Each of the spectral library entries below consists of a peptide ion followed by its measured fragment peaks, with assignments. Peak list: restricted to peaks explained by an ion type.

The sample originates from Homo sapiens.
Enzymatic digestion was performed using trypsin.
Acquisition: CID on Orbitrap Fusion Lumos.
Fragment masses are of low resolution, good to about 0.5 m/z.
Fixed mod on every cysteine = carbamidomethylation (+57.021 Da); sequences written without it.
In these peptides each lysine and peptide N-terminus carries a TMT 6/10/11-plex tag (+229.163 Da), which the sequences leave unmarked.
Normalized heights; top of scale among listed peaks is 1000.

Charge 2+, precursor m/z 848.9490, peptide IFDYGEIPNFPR
(343.2,169) <b1>
(605.3,1000) <b3>
(630.3,286) <y5>
(743.4,370) <y6>
(750.5,314) <b4-H2O>
(768.5,305) <b4>
(954.4,395) <b6>
(1067.5,283) <b7>
(1092.5,523) <y9>
Estimated confidence: secure

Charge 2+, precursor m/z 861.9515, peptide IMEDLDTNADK
(315.3,84) <a1>
(343.3,208) <b1>
(376.3,786) <y1>
(474.3,161) <b2>
(491.3,95) <y2>
(562.3,127) <y3>
(603.3,223) <b3>
(676.4,113) <y4>
(718.3,874) <b4>
(719.3,145) <b4 iso1>
(777.5,925) <y5>
(831.4,220) <b5>
(853.1,406) <p-H2O 2+>
(892.4,183) <y6>
(946.7,1000) <b6>
(1005.7,774) <y7>
(1047.7,87) <b7>
(1161.8,131) <b8>
(1232.7,140) <b9>
(1249.6,169) <y9>
(1250.7,86) <y9 iso1>
(1347.6,796) <b10>
(1348.8,242) <b10 iso1>
(1380.7,385) <y10>
(1381.7,96) <y10 iso1>
Estimated confidence: secure

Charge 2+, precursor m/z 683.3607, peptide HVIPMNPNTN
(427.2,100) <y4-H2O>
(428.1,104) <y4-NH3>
(445.2,283) <y4>
(461.4,38) <b6 2+>
(466.3,90) <b2>
(559.2,66) <y5>
(566.8,138) <b8 2+>
(579.3,1000) <b3>
(580.2,143) <b3 iso1>
(608.4,173) <b9-H2O 2+>
(617.4,453) <b9 2+>
(674.6,730) <p-H2O 2+>
(769.3,44) <y7-H2O>
(770.3,155) <y7-NH3>
(787.3,654) <y7>
(788.4,91) <y7 iso1>
(807.6,144) <b5>
(921.5,695) <b6>
Estimated confidence: secure